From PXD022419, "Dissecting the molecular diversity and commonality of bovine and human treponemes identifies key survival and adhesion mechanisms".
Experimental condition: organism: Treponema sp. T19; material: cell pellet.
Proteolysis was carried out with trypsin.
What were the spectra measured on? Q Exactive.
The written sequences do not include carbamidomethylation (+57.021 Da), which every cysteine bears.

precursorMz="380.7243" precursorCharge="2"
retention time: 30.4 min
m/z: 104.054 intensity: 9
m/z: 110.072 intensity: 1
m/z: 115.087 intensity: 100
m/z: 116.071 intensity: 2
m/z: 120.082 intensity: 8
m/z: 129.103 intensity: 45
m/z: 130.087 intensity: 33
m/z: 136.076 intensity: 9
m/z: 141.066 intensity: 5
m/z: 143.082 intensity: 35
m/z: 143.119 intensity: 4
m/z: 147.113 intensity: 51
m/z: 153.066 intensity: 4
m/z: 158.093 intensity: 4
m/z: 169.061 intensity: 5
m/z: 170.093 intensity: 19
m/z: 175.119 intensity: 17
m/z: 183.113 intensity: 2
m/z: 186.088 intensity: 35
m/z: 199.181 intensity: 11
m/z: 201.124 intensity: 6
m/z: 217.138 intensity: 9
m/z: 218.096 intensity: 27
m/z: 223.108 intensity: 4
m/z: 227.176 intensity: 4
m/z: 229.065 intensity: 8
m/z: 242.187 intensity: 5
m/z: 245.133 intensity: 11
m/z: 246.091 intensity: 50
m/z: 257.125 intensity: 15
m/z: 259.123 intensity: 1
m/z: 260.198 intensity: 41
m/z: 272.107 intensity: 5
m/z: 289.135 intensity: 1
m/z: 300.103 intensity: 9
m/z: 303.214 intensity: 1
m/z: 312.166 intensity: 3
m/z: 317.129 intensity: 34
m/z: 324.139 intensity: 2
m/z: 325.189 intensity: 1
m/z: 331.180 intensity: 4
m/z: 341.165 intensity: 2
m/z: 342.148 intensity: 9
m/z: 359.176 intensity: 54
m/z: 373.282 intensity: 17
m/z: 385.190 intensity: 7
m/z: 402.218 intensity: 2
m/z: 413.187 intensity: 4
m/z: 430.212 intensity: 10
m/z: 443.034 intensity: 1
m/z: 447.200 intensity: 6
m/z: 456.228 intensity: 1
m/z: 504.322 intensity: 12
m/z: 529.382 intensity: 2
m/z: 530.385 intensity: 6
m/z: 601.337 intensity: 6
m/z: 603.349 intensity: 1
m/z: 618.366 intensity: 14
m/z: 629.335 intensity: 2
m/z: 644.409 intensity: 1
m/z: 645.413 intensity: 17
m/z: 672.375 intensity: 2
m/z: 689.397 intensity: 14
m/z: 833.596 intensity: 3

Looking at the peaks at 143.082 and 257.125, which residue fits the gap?
The gap amounts to 114.043; the matching residue is asparagine (N) at residue mass 114.043.

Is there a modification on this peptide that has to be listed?
The answer is no.

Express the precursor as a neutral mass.
759.434 Da, the result of (m/z minus 1.00728) times 2.

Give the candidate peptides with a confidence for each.
AANMLIK
Confidence in the match: 99%

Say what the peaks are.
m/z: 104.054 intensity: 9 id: imm. M
m/z: 110.072 intensity: 1 id: unassigned
m/z: 115.087 intensity: 100 id: a2
m/z: 116.071 intensity: 2 id: unassigned
m/z: 120.082 intensity: 8 id: unassigned
m/z: 129.103 intensity: 45 id: y1-H2O
m/z: 130.087 intensity: 33 id: y1-NH3
m/z: 136.076 intensity: 9 id: unassigned
m/z: 141.066 intensity: 5 id: unassigned
m/z: 143.082 intensity: 35 id: b2
m/z: 143.119 intensity: 4 id: unassigned
m/z: 147.113 intensity: 51 id: y1
m/z: 153.066 intensity: 4 id: unassigned
m/z: 158.093 intensity: 4 id: internal AN-CO
m/z: 169.061 intensity: 5 id: unassigned
m/z: 170.093 intensity: 19 id: unassigned
m/z: 175.119 intensity: 17 id: unassigned
m/z: 183.113 intensity: 2 id: unassigned
m/z: 186.088 intensity: 35 id: internal AN
m/z: 199.181 intensity: 11 id: internal LI-CO
m/z: 201.124 intensity: 6 id: unassigned
m/z: 217.138 intensity: 9 id: internal ML-CO
m/z: 218.096 intensity: 27 id: internal NM-CO
m/z: 223.108 intensity: 4 id: unassigned
m/z: 227.176 intensity: 4 id: internal LI
m/z: 229.065 intensity: 8 id: unassigned
m/z: 242.187 intensity: 5 id: y2-H2O
m/z: 245.133 intensity: 11 id: internal ML
m/z: 246.091 intensity: 50 id: internal NM
m/z: 257.125 intensity: 15 id: b3
m/z: 259.123 intensity: 1 id: unassigned
m/z: 260.198 intensity: 41 id: y2
m/z: 272.107 intensity: 5 id: unassigned
m/z: 289.135 intensity: 1 id: unassigned
m/z: 300.103 intensity: 9 id: unassigned
m/z: 303.214 intensity: 1 id: unassigned
m/z: 312.166 intensity: 3 id: unassigned
m/z: 317.129 intensity: 34 id: internal ANM
m/z: 324.139 intensity: 2 id: unassigned
m/z: 325.189 intensity: 1 id: unassigned
m/z: 331.180 intensity: 4 id: unassigned
m/z: 341.165 intensity: 2 id: unassigned
m/z: 342.148 intensity: 9 id: unassigned
m/z: 359.176 intensity: 54 id: internal NML
m/z: 373.282 intensity: 17 id: y3
m/z: 385.190 intensity: 7 id: unassigned
m/z: 402.218 intensity: 2 id: unassigned
m/z: 413.187 intensity: 4 id: unassigned
m/z: 430.212 intensity: 10 id: internal ANML
m/z: 443.034 intensity: 1 id: unassigned
m/z: 447.200 intensity: 6 id: unassigned
m/z: 456.228 intensity: 1 id: unassigned
m/z: 504.322 intensity: 12 id: y4
m/z: 529.382 intensity: 2 id: unassigned
m/z: 530.385 intensity: 6 id: unassigned
m/z: 601.337 intensity: 6 id: y5-NH3
m/z: 603.349 intensity: 1 id: unassigned
m/z: 618.366 intensity: 14 id: y5
m/z: 629.335 intensity: 2 id: unassigned
m/z: 644.409 intensity: 1 id: unassigned
m/z: 645.413 intensity: 17 id: unassigned
m/z: 672.375 intensity: 2 id: y6-NH3
m/z: 689.397 intensity: 14 id: y6
m/z: 833.596 intensity: 3 id: unassigned